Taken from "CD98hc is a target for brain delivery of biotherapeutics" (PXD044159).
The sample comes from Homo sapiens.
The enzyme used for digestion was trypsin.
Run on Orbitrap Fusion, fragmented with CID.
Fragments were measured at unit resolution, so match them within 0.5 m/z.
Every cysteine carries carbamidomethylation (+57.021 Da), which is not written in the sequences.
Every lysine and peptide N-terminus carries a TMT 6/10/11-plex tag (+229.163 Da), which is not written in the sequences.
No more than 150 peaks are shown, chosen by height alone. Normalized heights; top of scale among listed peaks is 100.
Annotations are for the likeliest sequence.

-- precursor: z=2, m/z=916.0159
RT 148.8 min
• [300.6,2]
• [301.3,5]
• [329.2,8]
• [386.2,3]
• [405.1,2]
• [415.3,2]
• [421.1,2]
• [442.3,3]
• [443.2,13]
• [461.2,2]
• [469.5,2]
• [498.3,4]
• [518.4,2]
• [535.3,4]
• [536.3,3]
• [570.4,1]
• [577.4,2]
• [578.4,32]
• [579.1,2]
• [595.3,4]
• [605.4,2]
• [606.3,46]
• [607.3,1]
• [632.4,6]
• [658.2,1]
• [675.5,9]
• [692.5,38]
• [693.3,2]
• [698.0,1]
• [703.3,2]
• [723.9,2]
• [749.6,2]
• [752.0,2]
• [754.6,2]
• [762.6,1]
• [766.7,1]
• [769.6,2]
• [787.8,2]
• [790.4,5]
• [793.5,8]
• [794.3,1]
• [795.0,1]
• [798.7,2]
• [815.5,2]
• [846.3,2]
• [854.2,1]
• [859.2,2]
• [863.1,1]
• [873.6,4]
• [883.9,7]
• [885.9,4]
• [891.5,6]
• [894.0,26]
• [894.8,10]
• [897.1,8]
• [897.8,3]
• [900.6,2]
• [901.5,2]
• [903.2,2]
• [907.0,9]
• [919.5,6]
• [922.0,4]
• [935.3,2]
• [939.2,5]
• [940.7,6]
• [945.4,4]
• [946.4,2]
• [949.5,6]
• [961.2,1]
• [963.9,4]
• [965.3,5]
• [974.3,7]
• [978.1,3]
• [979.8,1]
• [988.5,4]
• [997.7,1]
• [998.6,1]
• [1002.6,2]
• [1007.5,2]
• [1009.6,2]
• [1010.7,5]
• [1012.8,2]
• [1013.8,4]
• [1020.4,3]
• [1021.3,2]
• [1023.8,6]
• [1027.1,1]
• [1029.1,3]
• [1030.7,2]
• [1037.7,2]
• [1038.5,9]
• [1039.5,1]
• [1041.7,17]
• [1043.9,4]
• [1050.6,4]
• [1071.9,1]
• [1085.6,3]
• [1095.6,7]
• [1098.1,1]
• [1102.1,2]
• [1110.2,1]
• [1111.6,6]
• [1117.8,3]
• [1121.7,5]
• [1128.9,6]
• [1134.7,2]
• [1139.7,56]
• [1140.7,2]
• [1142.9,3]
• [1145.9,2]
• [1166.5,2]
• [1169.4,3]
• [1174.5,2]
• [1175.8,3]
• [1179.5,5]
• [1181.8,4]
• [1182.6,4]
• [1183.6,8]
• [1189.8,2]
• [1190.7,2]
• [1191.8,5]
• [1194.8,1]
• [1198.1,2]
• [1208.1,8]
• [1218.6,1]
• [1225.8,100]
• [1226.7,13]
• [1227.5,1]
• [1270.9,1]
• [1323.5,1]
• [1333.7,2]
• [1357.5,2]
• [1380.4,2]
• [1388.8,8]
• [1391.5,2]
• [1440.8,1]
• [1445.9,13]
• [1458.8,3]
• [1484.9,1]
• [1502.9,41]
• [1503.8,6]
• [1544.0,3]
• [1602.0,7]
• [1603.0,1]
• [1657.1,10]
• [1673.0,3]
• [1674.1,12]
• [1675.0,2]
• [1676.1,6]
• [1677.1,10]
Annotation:
498.3  y4
595.3  y5
692.5  y6
793.5  y7
940.7  y8
1041.7  y9
1225.8  y11
1388.8  y12
1445.9  y13
1502.9  y14
329.2  b1
386.2  b2
443.2  b3
606.3  b4
790.4  b6
891.5  b7
1038.5  b8
1139.7  b9
1544.0  b13
1657.1  b14
873.6  b7-H2O
1121.7  b9-H2O
301.3  a1
415.3  a3
578.4  a4 or y5-NH3
675.5  a5 or y6-NH3
907.0  prec-H2O++
607.3  b4 isotope
693.3  y6 isotope
1039.5  b8 isotope
1140.7  b9 isotope
1226.7  y11 isotope
1503.8  y14 isotope
First choice: VGGYPSTFTPPPLLR [99%]
Modifications: only the fixed ones; Molecular formula: C84[13C]4H136N19[15N]O22; Share of listed intensity explained: 57%; Cleavages seen: 12 of 14; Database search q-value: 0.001; From protein: Laminin subunit alpha-5 (LAMA5, O15230); Protein positions: 2878-2892; Species: Homo sapiens; Observed mass: 1830.017 Da; Cleavage: one end was not made by the enzyme; Order taken from the database: P5-S6, P12-L13